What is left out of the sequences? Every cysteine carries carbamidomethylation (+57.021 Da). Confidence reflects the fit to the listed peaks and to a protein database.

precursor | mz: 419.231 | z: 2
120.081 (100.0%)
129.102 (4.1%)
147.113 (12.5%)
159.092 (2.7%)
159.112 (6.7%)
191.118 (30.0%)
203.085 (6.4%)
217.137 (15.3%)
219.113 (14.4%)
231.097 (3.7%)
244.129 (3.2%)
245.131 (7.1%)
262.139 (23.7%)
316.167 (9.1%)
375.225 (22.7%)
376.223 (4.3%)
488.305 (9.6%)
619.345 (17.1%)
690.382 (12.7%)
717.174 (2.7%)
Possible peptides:
  FAMIIDK [99%]
Mods: none; Molecular formula: C39H64N8O10S; Calculated monoisotopic mass: 836.4466 Da; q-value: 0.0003; Cleavage: one end was not made by the enzyme
Fragment annotation: 147.11: y1 | 262.14: y2 | 375.23: y3 | 488.31: y4 | 619.35: y5 | 690.38: y6 | 219.11: b2 | 129.10: y1-H2O | 244.13: y2-H2O | 191.12: a2 | 203.09: int AM | 217.14: int MI-CO | 245.13: int MI | 316.17: int AMI | 120.08: imm. F

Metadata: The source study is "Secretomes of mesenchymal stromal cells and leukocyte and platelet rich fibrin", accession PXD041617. Sampled organism(s): Homo sapiens. Conditioned media (48 h supplement-free culture or L-PRF), 3 kDa ultrafiltration, BCA assay, 10 µg protein trypsin digested; 0.5 µg peptides on Ultimate 3000 nano-LC with Orbitrap Exploris 480, label-free quantitation. Sample details: material: L-PRF conditioned medium; extract: conditioned medium, 3 kDa ultrafiltration. The proteins underwent trypsin digestion. The technique used to fragment the peptides was HCD.